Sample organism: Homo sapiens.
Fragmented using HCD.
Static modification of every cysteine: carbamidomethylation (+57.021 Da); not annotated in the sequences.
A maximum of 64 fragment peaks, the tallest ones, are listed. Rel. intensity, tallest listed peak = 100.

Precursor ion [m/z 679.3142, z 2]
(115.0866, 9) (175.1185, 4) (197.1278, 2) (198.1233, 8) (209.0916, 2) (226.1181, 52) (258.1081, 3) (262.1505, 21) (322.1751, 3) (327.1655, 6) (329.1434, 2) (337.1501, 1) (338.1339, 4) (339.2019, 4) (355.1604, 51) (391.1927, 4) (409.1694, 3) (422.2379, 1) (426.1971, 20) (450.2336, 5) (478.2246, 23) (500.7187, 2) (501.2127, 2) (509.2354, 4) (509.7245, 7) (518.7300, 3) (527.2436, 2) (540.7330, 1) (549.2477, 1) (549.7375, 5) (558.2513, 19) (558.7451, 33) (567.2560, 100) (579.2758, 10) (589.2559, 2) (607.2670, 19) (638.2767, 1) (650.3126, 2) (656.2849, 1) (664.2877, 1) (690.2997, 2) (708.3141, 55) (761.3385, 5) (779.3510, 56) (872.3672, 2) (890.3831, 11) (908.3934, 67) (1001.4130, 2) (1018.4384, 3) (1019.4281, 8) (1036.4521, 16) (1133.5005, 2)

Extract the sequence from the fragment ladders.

Neutral mass 1356.614 Da (precursor m/z 679.3142, 2+).

y series, C-terminal residue first, counted from water plus a proton (19.018):
y1 175.1185: +156.1007 = R
y2 262.1505: +87.0320 = S
y3 391.1927: +129.0422 = E
y4 478.2246: +87.0319 = S
y5 607.2670: +129.0424 = E
y6 708.3141: +101.0471 = T
y7 779.3510: +71.0369 = A
y8 908.3934: +129.0424 = E
y9 1036.4521: +128.0587 = Q
y10 1133.5005: +97.0484 = P
Between the last y ion and the whole peptide (MH+): 224.12 = an open gap

Start at 1.007 (a proton) and follow the b series from the N-terminus:
b? 322.1751: +321.1678 = an open gap
b? 450.2336: +128.0585 = Q
b? 579.2758: +129.0422 = E
b? 650.3126: +71.0368 = A

Combined: [gap 224.12]PQEATESESR. These steps give only the mass of each gap.

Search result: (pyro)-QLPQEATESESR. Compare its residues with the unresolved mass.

The gap of 224.12 is (pyro)-QL, calculated 224.116.
Total: 1356.616 Da calculated, 1356.614 Da from the precursor.

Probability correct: 99%
Matched peaks: y10 2+ (567.26), y8 (908.39), y7 (779.35), y6 (708.31), int PQ (226.12), int PQE (355.16), y10-NH3 2+ (558.75), y4 (478.22), y2 (262.15), int PQEA (426.20), y5 (607.27), y10-H2O 2+ (558.25), y9 (1036.45), y8-H2O (890.38), b5 (579.28), int PQ-CO (198.12), y9-NH3 (1019.43), y9-H2O 2+ (509.72), b4 (450.23), y7-H2O (761.34), y1 (175.12), int LPQ (339.20), y3 (391.19), int QE (258.11), b3 (322.18), y9 2+ (518.73), y9-H2O (1018.44), int PQEAT (527.24), y10 (1133.50), y5-H2O (589.26), int QEA (329.14), b6 (650.31), y6-H2O (690.30), a2 (197.13), int PQEATE (656.28), int PQE-H2O (337.15), a4 (422.24)